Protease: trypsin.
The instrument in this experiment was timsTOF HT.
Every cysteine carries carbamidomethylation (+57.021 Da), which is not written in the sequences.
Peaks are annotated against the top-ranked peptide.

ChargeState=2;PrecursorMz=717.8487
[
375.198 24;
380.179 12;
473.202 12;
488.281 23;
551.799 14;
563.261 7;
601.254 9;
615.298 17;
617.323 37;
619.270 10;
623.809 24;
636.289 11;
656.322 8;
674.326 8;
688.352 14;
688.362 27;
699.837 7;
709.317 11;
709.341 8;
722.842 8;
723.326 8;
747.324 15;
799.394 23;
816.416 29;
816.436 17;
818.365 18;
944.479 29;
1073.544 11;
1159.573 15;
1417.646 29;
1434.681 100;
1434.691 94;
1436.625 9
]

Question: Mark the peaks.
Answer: 375.198 = y3, 488.281 = y4, 617.323 = y5, 688.362 = y6, 816.416 = y7, 944.479 = y8, 1159.573 = y10, 623.809 = y11++, 674.326 = y12++, 619.270 = b6, 747.324 = b7, 818.365 = b8, 799.394 = y7-NH3, 615.298 = y11-NH3++, 473.202 = b5-H2O, 601.254 = b6-H2O, 709.341 = precursor-NH3++, 1434.681 = precursor

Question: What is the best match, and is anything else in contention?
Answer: STSSQQQAELNNK (prob. 99%)

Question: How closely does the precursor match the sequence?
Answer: Theoretical m/z = 717.8446, thus error = +5.7 ppm.

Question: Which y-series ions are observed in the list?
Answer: y3, y4, y5, y6, y7, y8, y10, y11 and y12.

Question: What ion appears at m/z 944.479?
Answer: m/z 944.479, ion y8, the last 8 residues (QQAELNNK), charge 1+.